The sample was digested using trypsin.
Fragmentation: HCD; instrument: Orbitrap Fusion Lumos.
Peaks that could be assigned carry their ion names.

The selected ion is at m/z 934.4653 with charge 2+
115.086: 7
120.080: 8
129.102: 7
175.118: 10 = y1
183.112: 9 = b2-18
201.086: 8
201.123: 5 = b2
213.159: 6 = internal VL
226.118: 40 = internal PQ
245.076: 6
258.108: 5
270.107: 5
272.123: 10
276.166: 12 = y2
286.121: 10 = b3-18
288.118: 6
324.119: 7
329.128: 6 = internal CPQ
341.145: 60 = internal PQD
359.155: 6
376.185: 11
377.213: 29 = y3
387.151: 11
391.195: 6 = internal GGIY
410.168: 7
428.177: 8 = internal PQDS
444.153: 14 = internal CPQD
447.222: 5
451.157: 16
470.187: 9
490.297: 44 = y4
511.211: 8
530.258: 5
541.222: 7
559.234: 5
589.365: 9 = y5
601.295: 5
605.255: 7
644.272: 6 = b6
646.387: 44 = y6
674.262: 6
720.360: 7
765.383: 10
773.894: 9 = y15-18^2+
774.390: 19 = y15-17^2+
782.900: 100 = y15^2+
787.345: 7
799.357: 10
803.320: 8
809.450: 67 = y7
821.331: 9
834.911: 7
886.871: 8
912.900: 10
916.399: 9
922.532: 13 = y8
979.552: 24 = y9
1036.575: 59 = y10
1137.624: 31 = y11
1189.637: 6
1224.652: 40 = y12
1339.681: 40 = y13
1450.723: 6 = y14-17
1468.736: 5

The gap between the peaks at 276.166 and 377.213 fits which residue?
Observed difference: 101.047. Matching residue: threonine (T). Residue mass: 101.048.

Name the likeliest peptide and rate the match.
1. ISCPQDSTGGIYGVLTTR (0.99)

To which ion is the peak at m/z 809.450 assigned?
The m/z 809.450 peak is y7, meaning the last 7 residues (YGVLTTR), charge 1+.

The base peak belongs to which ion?
m/z 782.900 is assigned as y15^2+, that is, the last 15 residues (PQDSTGGIYGVLTTR), charge 2+.

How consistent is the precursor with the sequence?
The expected m/z is 934.4646, making the error +0.8 ppm.